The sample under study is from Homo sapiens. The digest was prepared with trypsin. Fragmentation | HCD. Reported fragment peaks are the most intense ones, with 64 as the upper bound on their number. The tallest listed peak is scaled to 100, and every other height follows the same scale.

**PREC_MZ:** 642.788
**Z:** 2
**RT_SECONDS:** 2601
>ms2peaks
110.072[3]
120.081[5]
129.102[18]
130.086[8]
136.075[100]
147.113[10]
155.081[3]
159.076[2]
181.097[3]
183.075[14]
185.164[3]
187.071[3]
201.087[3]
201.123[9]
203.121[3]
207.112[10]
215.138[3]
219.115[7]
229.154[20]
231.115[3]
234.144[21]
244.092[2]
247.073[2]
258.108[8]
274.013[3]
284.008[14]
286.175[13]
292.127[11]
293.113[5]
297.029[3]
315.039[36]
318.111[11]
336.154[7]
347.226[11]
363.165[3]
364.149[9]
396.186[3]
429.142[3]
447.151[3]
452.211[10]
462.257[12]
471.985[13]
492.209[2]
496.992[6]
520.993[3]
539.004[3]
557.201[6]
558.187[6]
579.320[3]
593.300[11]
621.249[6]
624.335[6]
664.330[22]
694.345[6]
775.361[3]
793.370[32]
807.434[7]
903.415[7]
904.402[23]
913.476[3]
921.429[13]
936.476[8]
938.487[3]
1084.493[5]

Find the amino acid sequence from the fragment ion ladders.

The precursor ion at m/z 642.788 carries charge 2+, so its neutral mass is 1283.561 Da.

y-ion ladder, read starting at the C-terminus, from H2O plus a proton (19.018):
y1 147.113: +128.095 = K
y2 234.144: +87.031 = S
y3 347.226: +113.082 = L/I
y4 462.257: +115.031 = D
y5 593.300: +131.043 = M
y6 664.330: +71.030 = A
y7 793.370: +129.040 = E
y8 921.429: +128.059 = Q
y9 1084.493: +163.064 = Y
From the last y ion up to MH+: 200.08 = perhaps A + E (order unknown)

From the N-terminus, the b series, with one proton (1.007) as its origin:
b2 201.087: +200.080 = perhaps A + E (order unknown)
b3 364.149: +163.062 = Y
b4 492.209: +128.060 = Q
b5 621.249: +129.040 = E

That gives <200.080>YQEAMDLSK; these steps do not settle the rest. Any L could be I.

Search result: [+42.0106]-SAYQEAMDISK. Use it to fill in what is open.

Gap 200.080 -> [+42.0106]-SA (200.080)
Calculated mass 1283.570 Da; observed 1283.561 Da.

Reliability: high
Annotation: 136.08 immonium Y, 793.37 y7, 904.40 y8-NH3, 664.33 y6, 234.14 y2, 129.10 y1-H2O, 183.08 b2-H2O, 921.43 y8, 462.26 y4, 593.30 y5, 292.13 internal YQ, 347.23 y3, 318.11 internal AMD, 452.21 y8-H2O²⁺, 147.11 y1, 364.15 b3, 201.12 internal IS, 258.11 internal QE, 130.09 y1-NH3, 903.42 y8-H2O, 336.15 a3, 621.25 b5, 1084.49 y9, 447.15 internal EAMD, 775.36 y7-H2O, 363.17 internal AYQ, 201.09 b2, 492.21 b4, 247.07 internal MD